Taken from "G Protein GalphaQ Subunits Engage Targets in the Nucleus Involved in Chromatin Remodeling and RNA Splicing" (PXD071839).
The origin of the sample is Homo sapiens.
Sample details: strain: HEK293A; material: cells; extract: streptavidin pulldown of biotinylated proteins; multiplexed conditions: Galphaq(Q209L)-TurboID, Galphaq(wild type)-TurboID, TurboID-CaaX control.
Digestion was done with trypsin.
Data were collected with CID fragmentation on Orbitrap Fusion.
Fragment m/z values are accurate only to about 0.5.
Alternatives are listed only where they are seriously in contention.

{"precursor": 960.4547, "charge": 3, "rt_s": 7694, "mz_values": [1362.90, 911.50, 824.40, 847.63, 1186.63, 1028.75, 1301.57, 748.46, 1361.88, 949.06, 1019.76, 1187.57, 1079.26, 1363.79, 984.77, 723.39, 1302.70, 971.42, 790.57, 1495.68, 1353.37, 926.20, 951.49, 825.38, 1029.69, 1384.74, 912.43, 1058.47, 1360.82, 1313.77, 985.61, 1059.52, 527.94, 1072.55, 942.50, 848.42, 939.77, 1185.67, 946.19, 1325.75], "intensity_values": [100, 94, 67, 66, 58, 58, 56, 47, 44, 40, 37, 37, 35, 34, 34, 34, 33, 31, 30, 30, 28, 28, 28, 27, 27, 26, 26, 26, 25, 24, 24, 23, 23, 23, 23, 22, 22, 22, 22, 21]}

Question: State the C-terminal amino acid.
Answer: R = arginine.

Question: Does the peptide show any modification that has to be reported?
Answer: Affirmative: a TMTpro tag on the N-terminus and carbamidomethylation on H11.

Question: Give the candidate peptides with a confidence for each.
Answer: [TMTpro]-AMTDTFTLQAH[Carbamidomethyl]DQFSPFSSSSGR
ID confidence: good

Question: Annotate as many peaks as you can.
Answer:
ion	m/z
b4	723.39
y13++	748.46
y8 or b5	824.40
b12++	847.63
y9 or b13++	911.50
y17-H2O++	946.19
b6	971.42
b14++	984.77
b15++ or y18++	1028.75
y10	1058.47
b7	1072.55
y19++	1079.26
b8	1185.67
y11	1186.63
y11 isotope	1187.57
y12	1301.57
y12 isotope	1302.70
b9	1313.77
b22++	1353.37
b10	1384.74
y13	1495.68

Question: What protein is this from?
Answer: Methylcrotonoyl-CoA carboxylase subunit alpha, mitochondrial (MCCC1, Q96RQ3), residues 521 to 543.

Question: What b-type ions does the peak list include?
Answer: b4, b6, b7, b8, b9, b10, b12, b14 and b22.